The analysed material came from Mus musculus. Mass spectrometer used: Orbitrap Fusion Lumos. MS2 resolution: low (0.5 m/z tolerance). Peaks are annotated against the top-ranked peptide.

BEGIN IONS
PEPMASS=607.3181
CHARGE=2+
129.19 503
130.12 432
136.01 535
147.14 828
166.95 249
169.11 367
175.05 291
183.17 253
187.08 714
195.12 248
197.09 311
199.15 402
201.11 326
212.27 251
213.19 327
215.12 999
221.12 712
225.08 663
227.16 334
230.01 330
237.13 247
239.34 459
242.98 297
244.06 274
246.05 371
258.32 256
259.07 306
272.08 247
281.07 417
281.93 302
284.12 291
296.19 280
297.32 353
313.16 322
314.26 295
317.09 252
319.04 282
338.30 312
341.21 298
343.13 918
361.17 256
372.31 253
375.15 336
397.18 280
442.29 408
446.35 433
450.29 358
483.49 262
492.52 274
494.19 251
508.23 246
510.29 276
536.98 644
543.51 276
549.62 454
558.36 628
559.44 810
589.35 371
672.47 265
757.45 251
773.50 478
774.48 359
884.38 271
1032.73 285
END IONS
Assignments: y1 147.14; b2-H3PO4 215.12; b2 313.16; y3-H2O 341.21; b3-H3PO4 343.13; y4 446.35; p-H3PO4 2+ 558.36; y5 559.44; y6 672.47; b7-H3PO4 757.45; y7 773.50; y9 1032.73
Candidate peptides:
  T(+79.97)MQTLLSLVK (0.98)
Chemical formula: C50H93N12O18PS
Monoisotopic mass: 1212.6189 Da
Precursor mass error: +2.3 ppm
Intensity explained: 27%
Backbone bonds with an ion: 7 of 9
From protein: Hypoxanthine-guanine phosphoribosyltransferase (Hprt1, P00493)
Protein positions: 142-151